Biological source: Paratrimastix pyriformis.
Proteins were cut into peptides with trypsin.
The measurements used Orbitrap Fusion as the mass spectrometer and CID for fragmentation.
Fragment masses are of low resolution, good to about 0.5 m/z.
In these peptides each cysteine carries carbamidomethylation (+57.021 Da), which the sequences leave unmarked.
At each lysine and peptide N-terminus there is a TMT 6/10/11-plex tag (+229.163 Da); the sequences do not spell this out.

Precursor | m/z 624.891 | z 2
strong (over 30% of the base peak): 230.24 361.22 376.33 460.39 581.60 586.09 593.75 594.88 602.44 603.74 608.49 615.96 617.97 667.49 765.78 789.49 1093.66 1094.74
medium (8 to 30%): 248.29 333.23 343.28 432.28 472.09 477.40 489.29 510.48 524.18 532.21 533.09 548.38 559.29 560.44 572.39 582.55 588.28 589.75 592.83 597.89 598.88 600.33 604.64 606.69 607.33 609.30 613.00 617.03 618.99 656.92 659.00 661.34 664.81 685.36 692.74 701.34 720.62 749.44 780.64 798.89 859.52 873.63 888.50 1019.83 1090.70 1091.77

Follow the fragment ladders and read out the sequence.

The precursor sits at m/z 624.891 with charge 2+, so the neutral mass is 1247.767 Da.

Here is the y series, read from the C-terminus and starting from water plus a proton (19.018):
y1 376.33: +357.31 = K(+229.16)
y2 477.40: +101.07 = T
y3 548.38: +70.98 = A
y4 661.34: +112.96 = L/I
y? 789.49: +128.15 = possibly Q, or A + G (order not shown)
y? 888.50: +99.01 = V
How far from the last y ion to MH+? 360.27 = M with the terminal +229.16

b ladder, starting at 1.007 for a proton, read from the N-terminus:
b1 361.22: +360.21 = M with the terminal +229.16
b2 460.39: +99.17 = V
b? 588.28: +127.89 = possibly Q, or A + G (order not shown)
b? 701.34: +113.06 = L/I
b? 873.63: +172.29 = possibly A + T, or D + G (order not shown)
From the last b ion to the whole peptide (MH+ - H2O): 357.13 = K(+229.16)

Sequence with mass gaps: MV(127.89 Da)LATK. Read L as L or I.

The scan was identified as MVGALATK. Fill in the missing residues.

Gap 127.89 -> GA (128.059)
Calculated mass 1247.768 Da; observed 1247.767 Da.

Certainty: 98%
Peak identities: a1+ 333.23, b1+ 361.22, y1+ 376.33, a2+ 432.28, b2+ 460.39, y2+ 477.40, a3+ 489.29, y3+ 548.38, b4+ 588.28, precursor-H2O++ 615.96, y4+ 661.34, b5+ 701.34, y6+ 789.49, b7+ 873.63, y7+ 888.50